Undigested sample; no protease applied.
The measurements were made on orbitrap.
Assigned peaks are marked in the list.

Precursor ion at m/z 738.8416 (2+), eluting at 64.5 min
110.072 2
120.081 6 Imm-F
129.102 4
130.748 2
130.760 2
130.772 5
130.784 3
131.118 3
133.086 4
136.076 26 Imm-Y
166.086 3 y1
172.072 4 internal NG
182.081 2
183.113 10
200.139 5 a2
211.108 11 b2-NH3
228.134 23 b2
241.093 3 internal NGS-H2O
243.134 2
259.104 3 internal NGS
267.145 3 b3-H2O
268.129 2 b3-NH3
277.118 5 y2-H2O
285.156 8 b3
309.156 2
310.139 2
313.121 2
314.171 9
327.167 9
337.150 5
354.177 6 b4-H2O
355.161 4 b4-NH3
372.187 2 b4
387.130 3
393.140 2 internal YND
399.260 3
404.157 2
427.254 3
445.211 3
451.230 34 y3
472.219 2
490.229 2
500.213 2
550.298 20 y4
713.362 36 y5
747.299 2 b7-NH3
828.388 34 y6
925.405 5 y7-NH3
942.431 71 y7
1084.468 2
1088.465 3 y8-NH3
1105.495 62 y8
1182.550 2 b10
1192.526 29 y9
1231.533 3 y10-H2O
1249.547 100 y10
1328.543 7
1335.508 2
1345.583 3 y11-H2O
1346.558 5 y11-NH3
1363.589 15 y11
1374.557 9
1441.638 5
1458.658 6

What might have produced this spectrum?
LNGSYNDYVREF (prob. 99%)

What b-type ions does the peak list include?
b2, b3, b4 and b10.

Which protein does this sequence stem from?
YTH domain-containing protein 1 (YTHDC1, Q96MU7), residues 585 to 596.

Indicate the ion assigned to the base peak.
It is y10 at m/z 1249.547: the last 10 residues (GSYNDYVREF), charge 1+.